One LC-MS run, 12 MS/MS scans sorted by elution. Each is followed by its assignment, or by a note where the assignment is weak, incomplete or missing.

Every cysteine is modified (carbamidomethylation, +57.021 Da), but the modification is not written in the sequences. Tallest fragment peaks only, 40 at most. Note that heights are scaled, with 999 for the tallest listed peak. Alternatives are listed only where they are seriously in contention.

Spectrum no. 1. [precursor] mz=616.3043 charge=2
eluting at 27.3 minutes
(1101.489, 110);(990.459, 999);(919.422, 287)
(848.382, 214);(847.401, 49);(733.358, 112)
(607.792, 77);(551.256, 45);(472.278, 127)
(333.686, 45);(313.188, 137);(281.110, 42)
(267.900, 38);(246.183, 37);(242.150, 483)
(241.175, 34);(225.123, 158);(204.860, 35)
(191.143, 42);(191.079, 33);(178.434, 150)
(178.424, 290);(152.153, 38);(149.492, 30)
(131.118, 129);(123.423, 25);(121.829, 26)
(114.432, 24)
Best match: no reliable match
Neutral mass: 1230.594 Da

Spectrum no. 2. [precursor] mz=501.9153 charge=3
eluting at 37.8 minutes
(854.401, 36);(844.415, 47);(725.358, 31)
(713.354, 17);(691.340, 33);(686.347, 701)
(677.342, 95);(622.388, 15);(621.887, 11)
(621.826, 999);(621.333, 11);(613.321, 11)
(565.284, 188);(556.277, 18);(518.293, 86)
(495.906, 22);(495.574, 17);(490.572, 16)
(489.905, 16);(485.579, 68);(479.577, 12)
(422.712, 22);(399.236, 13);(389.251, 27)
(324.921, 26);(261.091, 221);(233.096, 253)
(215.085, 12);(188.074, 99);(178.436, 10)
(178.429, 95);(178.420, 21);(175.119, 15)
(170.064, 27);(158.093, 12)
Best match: unidentified
Neutral mass: 1502.724 Da

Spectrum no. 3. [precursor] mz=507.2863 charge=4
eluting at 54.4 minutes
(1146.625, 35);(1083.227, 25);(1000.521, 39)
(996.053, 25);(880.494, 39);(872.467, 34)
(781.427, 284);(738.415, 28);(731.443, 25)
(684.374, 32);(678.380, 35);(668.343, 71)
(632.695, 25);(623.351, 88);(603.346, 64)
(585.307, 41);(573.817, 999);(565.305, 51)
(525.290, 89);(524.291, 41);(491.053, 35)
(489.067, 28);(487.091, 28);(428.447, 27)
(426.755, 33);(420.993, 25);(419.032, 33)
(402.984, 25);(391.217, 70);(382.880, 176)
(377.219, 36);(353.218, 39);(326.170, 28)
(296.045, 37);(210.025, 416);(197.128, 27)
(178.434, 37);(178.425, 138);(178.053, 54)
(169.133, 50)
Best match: MKPVPDLVPGNFKSQLQK
Posterior probability: 90%
Taxon: Homo sapiens | Neutral mass: 2025.116 Da
Fragment assignments:
169.133,PV-CO internal
197.128,PV internal
326.170,PDL internal
382.880,y10^3
391.217,b7^2
524.291,y14^3
525.290,y9^2
565.305,y10-NH3^2
573.817,y10^2
603.346,y5
623.351,y11^2
668.343,b6
731.443,y6
781.427,b7
880.494,b8
1146.625,y10

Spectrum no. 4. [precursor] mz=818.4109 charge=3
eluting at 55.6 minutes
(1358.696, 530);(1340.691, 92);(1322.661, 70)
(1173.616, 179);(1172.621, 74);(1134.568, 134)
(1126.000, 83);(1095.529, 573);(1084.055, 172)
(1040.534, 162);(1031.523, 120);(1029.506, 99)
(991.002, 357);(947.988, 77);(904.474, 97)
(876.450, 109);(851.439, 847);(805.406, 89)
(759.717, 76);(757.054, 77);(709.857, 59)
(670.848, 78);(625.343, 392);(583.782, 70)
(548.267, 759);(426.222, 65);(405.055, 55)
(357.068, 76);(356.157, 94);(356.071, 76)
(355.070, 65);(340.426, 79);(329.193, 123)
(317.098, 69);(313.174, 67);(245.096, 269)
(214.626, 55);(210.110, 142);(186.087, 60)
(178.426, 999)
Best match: GQPLSPEKYVTSAPM(+15.99)PEPQAPGR
Posterior probability: 90%
Taxon: Homo sapiens | Neutral mass: 2452.211 Da
Fragment assignments:
186.087,b2
245.096,PM(+15.99) internal
313.174,y6^2
329.193,y3
426.222,y8^2
548.267,y10^2
583.782,y11^2
625.343,y6
670.848,b13-H2O^2
851.439,y8
1029.506,y19^2
1031.523,y10-CH4SO
1095.529,y10
1134.568,y21^2
1340.691,b13-H2O
1358.696,b13

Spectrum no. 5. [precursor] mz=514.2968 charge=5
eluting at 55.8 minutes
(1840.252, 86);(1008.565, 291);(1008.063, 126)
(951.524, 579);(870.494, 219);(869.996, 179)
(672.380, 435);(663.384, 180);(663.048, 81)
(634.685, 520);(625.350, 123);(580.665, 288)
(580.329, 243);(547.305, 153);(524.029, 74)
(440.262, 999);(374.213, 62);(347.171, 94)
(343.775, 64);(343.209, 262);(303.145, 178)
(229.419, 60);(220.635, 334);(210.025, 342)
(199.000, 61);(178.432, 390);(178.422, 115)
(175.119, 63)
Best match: (-17.03)-QTISRPKGVALHRPDVYLLPPAR
Posterior probability: 90%
Neutral mass: 2566.448 Da
Fragment assignments:
175.119,y1
220.635,y4^2
343.209,y3
440.262,y4
547.305,b15^3
580.329,b16^3
580.665,b16^3 iso1
634.685,b17^3
672.380,b18^3
869.996,b16^2
870.494,b16^2 iso1
951.524,b17^2
1008.063,b18^2
1008.565,b18^2 iso1

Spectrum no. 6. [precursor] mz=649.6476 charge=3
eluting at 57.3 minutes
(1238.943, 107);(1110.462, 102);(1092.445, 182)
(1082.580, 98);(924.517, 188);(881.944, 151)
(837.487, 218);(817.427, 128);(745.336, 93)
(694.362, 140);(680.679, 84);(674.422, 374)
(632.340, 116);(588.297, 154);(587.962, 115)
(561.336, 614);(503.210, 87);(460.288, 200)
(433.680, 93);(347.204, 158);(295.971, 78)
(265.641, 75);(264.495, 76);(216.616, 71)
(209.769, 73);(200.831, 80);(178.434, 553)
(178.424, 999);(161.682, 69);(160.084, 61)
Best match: (-17.03)-QSNNKYM(+15.99)ASSYLTLTAR
Posterior probability: 90%
Neutral mass: 1945.921 Da
Fragment assignments:
347.204,y3
460.288,y4
503.210,b9-H2O^2
561.336,y5
674.422,y6
837.487,y7
924.517,y8
1082.580,y10
1092.445,b10-H2O
1110.462,b10

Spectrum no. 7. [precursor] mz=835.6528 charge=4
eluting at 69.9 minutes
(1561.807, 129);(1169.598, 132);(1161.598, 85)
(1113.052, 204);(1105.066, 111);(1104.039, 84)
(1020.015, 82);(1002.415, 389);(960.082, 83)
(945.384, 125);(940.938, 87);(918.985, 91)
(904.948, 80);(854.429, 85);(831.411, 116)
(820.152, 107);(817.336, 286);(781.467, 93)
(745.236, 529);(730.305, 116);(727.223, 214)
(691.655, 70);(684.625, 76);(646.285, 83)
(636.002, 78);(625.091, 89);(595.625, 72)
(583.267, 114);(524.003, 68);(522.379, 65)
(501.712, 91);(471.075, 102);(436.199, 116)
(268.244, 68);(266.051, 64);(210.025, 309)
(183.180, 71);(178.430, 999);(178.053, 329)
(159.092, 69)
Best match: ESGPTTYKVTSTLTIKESDWLGQSM(+15.99)FTCR
Posterior probability: 90%
Taxon: Homo sapiens | Neutral mass: 3338.582 Da
Fragment assignments:
159.092,W immonium
436.199,y3
501.712,y8^2
583.267,y4
730.305,y5
817.336,y6
918.985,b17^2
1002.415,y8
1020.015,b19^2
1113.052,b20^2
1169.598,b21^2
1561.807,b15-H2O

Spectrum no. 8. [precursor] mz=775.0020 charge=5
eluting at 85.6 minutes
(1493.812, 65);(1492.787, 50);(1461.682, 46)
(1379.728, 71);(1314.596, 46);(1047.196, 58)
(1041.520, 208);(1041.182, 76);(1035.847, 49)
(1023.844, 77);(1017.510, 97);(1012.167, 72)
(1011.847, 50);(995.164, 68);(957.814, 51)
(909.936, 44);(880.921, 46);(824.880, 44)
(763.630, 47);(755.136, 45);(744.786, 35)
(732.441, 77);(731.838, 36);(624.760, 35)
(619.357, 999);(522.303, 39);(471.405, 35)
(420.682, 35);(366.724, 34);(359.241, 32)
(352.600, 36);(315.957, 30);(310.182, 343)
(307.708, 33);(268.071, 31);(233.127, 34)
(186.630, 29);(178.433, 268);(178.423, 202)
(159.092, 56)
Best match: EGFGHLSPTGTTEFWLGNEKIHLISTQSAIPYALR
Posterior probability: 60%
Neutral mass: 3869.974 Da
Fragment assignments:
159.092,W immonium
310.182,y5^2
359.241,y3
366.724,y6^2
522.303,y4
619.357,y5
732.441,y6
880.921,b16^2
1047.196,b29^3
1314.596,b13

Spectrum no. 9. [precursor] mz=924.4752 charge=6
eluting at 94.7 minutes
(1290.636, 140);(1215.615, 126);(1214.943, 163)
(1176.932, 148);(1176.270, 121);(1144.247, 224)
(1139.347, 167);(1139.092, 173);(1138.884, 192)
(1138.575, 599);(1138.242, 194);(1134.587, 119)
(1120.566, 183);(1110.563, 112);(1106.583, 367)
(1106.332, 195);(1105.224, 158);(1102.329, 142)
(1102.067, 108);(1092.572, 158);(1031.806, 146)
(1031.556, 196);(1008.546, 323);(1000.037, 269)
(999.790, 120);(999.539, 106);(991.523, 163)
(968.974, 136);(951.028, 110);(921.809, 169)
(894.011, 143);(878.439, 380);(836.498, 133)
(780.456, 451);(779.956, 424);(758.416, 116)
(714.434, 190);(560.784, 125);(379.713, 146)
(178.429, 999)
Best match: no confident match
Neutral mass: 5540.808 Da

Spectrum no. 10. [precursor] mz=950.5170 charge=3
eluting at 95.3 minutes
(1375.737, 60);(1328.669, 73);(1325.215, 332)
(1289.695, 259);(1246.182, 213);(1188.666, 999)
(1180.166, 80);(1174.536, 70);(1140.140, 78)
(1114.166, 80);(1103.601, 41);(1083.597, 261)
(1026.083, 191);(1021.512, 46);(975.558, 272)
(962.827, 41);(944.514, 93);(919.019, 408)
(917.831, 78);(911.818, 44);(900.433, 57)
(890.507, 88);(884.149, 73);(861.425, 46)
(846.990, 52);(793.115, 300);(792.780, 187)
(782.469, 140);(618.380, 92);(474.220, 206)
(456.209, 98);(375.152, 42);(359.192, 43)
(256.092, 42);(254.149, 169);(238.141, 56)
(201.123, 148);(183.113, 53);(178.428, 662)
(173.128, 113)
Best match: VTASDPLDTLGSEGALSPGGVASLLRLPR
Posterior probability: 99%
Neutral mass: 2848.529 Da
Fragment assignments:
173.128,a2
183.113,b2-H2O
201.123,b2
254.149,b3-H2O
359.192,b4
375.152,TASD internal
456.209,b5-H2O
474.220,b5
618.380,y12^2
782.469,y16^2
846.990,y17^2
890.507,y18^2
900.433,b9
919.019,y19^2
944.514,prec-H2O^3
975.558,y20^2
1026.083,y21^2
1083.597,y22^2
1140.140,y23^2
1188.666,y24^2
1246.182,y25^2
1289.695,b27^2
1325.215,y27^2
1375.737,y28^2

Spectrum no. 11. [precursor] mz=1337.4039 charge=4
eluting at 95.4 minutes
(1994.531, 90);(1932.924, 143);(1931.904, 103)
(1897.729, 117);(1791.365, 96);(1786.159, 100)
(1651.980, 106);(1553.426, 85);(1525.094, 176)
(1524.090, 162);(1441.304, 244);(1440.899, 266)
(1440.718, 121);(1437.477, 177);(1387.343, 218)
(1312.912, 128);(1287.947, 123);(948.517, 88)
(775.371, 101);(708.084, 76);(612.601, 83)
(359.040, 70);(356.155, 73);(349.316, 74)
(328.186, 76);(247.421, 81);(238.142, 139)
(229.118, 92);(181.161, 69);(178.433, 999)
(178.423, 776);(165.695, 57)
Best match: unassigned
Neutral mass: 5345.586 Da

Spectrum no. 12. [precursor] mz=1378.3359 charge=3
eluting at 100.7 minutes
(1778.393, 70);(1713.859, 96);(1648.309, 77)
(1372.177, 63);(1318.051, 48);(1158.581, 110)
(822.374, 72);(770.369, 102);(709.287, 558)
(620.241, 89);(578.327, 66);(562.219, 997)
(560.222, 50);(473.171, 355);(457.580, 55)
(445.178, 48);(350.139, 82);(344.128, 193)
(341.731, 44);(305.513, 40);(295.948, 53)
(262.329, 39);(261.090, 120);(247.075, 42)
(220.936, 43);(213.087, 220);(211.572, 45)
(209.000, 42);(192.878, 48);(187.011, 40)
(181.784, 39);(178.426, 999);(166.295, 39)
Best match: LEQGENVFLQATDKNSLLGMEGANSIFSGFLLFPDMEA
Posterior probability: 60%
Neutral mass: 4131.986 Da
Fragment assignments:
344.128,PDM internal
350.139,y3
473.171,PDME internal
562.219,y5
709.287,y6
770.369,b7
822.374,y7
1158.581,b10
1372.177,b26-NH3^2

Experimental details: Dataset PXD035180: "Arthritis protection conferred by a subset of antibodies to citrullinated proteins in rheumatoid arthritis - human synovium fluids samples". Species sampled: Homo sapiens. The protease here was trypsin. Spectra were acquired by HCD fragmentation; the instrument was Orbitrap Fusion Lumos.